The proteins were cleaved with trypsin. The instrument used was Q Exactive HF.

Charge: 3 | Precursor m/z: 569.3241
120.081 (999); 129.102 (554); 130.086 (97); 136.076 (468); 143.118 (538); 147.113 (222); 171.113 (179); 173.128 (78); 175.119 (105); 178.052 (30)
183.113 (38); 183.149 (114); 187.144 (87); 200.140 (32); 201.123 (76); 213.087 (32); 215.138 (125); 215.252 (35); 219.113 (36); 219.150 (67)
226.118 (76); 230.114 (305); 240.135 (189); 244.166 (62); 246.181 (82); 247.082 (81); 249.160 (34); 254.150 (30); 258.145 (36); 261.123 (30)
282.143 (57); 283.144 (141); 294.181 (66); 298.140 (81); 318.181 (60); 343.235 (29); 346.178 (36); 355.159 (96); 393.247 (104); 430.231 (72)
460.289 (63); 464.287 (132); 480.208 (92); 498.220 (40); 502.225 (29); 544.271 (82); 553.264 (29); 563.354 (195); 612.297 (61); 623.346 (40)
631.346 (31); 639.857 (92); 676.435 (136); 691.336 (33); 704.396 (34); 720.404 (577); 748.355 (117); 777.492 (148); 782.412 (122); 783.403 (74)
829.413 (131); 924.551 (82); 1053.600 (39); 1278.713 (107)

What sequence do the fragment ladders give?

The 3+ precursor at m/z 569.3241 corresponds to a neutral mass of 1704.950 Da.

The y ions, taken from the C-terminus, build up from water plus a proton (19.018):
y1 147.113: +128.095 = K
y2 246.181: +99.068 = V
y3 393.247: +147.066 = F
y4 464.287: +71.040 = A
y5 563.354: +99.067 = V
y6 676.435: +113.081 = L/I
y7 777.492: +101.057 = T
y8 924.551: +147.059 = F
y9 1053.600: +129.049 = E
y11 1278.713: +225.113 = a gap that fits P + Q (order open)
How far from the last y ion to MH+? 427.24 = a gap, not read here

The b series goes from the N-terminus, and its starting value is a proton (1.007):
b2 171.113: +170.106 = a gap that fits A + V, or G + L/I (order open)
b? 782.412: +611.299 = a gap, not read here

Across the two ladders, b 171.113 to the complement of y 1278.713: 257.14 = a gap that fits E + K, or R + T (order open)

These singly charged ions give only part of the sequence: <170.106><257.14><225.113>EFTLVAFVK. L = Leu or Ile.

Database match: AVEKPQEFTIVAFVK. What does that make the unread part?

- AV: calculated 170.106, observed 170.106
- EK: calculated 257.138, observed 257.14
- PQ: calculated 225.111, observed 225.113
Peptide mass: 1704.945 Da (calculated).

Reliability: 99%
Fragment annotation: 120.081 (immonium F) | 129.102 (y1-H2O) | 143.118 (a2) | 147.113 (y1) | 563.354 (y5) | 240.135 (internal-EK-H2O) | 171.113 (b2) | 777.492 (y7) | 676.435 (y6) | 464.287 (y4) | 215.138 (internal-TI) | 782.412 (b7) | 1278.713 (y11) | 393.247 (y3) | 130.086 (y1-NH3) | 355.159 (internal-PQE) | 639.857 (y11²⁺) | 187.144 (internal-TI-CO) | 924.551 (y8) | 246.181 (y2) | 226.118 (internal-PQ) | 318.181 (b6-H2O²⁺) | 282.143 (b3-H2O) | 1053.600 (y9) | 258.145 (internal-EK) | 219.113 (internal-AF) | 631.346 (y11-NH3²⁺) | 254.150 (b5-H2O²⁺)